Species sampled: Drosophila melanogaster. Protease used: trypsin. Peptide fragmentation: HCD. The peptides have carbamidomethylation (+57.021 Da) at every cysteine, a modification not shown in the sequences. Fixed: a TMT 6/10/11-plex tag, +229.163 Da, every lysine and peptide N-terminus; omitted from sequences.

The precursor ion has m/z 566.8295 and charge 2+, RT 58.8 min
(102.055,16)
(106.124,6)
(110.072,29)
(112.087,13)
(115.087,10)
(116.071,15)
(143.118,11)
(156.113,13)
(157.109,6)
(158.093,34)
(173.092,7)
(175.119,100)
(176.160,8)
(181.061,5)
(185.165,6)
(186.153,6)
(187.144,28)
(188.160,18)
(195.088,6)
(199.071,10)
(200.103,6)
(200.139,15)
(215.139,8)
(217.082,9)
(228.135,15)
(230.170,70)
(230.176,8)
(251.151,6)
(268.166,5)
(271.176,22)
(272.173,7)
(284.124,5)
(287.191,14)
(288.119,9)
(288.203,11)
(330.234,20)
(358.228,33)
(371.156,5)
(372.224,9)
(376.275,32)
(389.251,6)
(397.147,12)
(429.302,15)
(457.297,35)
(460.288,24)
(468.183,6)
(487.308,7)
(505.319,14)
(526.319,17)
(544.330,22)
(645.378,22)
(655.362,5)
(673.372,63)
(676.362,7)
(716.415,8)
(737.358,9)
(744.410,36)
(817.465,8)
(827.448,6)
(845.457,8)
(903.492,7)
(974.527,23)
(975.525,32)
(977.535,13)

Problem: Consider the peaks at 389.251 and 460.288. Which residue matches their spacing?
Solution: The observed gap, 71.037, agrees with the residue mass of alanine (A), 71.037.

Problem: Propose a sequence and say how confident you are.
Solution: GAVSEATLR (confident)

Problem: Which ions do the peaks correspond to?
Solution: imm E (102.055), imm R-NH3 (112.087), y1-H2O (157.109), y1-NH3 (158.093), AT internal (173.092), y1 (175.119), TL-CO internal (187.144), SE-H2O internal (199.071), TL internal (215.139), SE internal (217.082), cleaved tag (230.170), y2-NH3 (271.176), b1 (287.191), SEA internal (288.119), y2 (288.203), a2 (330.234), b2 (358.228), y3-NH3 (372.224), y3 (389.251), a3 (429.302), b3 (457.297), y4 (460.288), b4-H2O (526.319), b4 (544.330), a5 (645.378), b5-H2O (655.362), b5 (673.372), y6 (676.362), a6 (716.415), b6 (744.410), a7 (817.465), b7-H2O (827.448), b7 (845.457)

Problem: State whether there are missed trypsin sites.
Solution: It has none.

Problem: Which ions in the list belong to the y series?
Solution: y1, y2, y3, y4 and y6.

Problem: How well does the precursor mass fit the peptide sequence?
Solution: The error is -0.6 ppm relative to the theoretical m/z of 566.8298.